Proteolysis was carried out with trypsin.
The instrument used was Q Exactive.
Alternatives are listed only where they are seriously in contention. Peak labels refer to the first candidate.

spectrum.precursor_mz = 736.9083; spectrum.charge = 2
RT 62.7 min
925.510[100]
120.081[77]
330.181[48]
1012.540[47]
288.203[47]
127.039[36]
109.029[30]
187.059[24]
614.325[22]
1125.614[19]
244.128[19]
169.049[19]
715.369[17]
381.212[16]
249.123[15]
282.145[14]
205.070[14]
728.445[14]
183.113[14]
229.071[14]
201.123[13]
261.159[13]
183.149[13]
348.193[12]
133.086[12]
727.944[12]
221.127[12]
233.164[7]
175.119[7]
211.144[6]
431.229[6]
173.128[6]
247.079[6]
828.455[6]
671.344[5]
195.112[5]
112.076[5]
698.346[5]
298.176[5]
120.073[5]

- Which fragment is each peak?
  y1 +R (175.119); y2 +L (288.203); y5 +PND (614.325); y6 +T (715.369); y7 +I (828.455); y8 +P (925.510); y9 +S (1012.540); y10 +L (1125.614); b2 +VT (201.123); b3 +F (348.193); y6-NH3 (698.346); b2-H2O (183.113); b3-H2O (330.181); a2 (173.128); int(PI-CO) (183.149); int(PI) (211.144); int(TF-CO) (221.127); int(FL-CO) (233.164); int(TF) (249.123); int(FL) (261.159); int(LSP) (298.176); Imm-F (120.081)

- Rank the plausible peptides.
  VTFLSPITPNDLR 99%

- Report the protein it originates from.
  Glutaminase GtaA (AFUA_3G07030, Q4WWT9, Aspergillus fumigatus), residues 119 to 131.